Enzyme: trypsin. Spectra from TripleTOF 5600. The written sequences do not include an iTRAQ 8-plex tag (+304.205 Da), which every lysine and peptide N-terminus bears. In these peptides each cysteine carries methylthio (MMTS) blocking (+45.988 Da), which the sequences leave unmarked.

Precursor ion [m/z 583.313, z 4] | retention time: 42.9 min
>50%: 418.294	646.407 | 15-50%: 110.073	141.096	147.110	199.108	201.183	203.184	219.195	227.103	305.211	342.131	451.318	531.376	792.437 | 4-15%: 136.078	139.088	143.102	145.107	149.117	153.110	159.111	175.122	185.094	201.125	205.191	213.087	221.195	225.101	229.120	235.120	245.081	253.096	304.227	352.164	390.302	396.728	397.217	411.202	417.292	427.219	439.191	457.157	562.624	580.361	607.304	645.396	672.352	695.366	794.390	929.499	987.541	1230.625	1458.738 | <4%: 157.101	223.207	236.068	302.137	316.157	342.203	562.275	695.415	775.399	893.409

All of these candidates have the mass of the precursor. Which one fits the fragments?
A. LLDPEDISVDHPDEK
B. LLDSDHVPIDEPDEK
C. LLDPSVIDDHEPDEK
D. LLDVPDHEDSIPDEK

Best fit: A
Matched b and y ion counts: 14 for A, 8 for B, 9 for C and 8 for D.

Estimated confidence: firm
Ions assigned: 110.073 immonium H | 199.108 internal PE-CO | 201.125 internal IS | 213.087 internal DP | 227.103 internal PE | 235.120 internal HP | 305.211 tag ion | 342.131 internal DPE | 352.164 internal VDH | 390.302 a1+ | 396.728 y4++ | 418.294 b1+ | 439.191 internal SVDH | 451.318 y1+ | 457.157 internal DPED | 531.376 b2+ | 562.275 y12+++ | 580.361 y2+ | 607.304 y8-NH3++ | 646.407 b3+ | 672.352 y9++ | 775.399 y4-NH3+ | 792.437 y4+ | 794.390 y11++ | 929.499 y5+ | 987.541 b6+ | 1230.625 y8+ | 1458.738 y10+